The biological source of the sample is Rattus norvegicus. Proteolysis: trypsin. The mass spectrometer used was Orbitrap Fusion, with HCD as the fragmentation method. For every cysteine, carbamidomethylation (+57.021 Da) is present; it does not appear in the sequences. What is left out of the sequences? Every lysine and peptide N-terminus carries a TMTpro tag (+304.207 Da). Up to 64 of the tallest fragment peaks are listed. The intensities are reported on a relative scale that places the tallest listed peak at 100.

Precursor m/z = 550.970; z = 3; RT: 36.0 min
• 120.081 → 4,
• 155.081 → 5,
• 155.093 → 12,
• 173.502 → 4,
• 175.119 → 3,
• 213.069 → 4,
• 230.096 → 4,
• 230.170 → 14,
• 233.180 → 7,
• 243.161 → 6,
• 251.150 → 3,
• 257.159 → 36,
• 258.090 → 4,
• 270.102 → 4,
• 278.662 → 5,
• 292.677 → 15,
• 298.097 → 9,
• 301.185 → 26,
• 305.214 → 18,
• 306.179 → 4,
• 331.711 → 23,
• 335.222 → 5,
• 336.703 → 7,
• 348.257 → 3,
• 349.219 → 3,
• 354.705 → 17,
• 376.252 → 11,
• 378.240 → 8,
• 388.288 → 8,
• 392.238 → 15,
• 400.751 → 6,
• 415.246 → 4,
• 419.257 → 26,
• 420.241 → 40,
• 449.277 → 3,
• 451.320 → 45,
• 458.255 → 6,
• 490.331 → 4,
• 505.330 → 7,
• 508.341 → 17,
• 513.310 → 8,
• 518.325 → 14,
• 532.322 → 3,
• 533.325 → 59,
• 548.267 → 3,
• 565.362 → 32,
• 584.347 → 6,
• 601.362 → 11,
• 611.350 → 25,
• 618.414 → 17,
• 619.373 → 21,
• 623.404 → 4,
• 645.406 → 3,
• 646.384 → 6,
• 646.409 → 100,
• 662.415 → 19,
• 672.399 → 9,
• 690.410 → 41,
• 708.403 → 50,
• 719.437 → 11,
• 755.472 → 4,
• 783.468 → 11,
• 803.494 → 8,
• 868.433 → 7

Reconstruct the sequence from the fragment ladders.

The neutral mass is 1649.888 Da for the 3+ precursor at m/z 550.970.

y series (read from the C-terminus; start 19.018, water plus a proton):
y1 451.320: +432.302 = K(+304.21)
y2 611.350: +160.030 = C(+57.02)
y3 708.403: +97.053 = P
y4 868.433: +160.030 = C(+57.02)
Step from the last y ion to MH+: 782.46 = a gap, left open

The b series goes from the N-terminus, and its starting value is a proton (1.007):
b1 420.241: +419.234 = D with the terminal +304.21
b2 533.325: +113.084 = L/I
b3 646.409: +113.084 = L/I
b4 783.468: +137.059 = H

The spectrum is assigned to DLLHCPCK, calculated mass 1649.888 Da. Note that the steps do not separate L from I.

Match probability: 99%
Assignments:
451.320	y1
611.350	y2
306.179	y2++
708.403	y3
354.705	y3++
868.433	y4
420.241	b1
533.325	b2
646.409	b3
783.468	b4
392.238	b4++
505.330	a2
618.414	a3
755.472	a4
230.096	internal CP-CO
251.150	internal LH
258.090	internal CP
270.102	internal HC-CO
298.097	internal HC
305.214	cleaved tag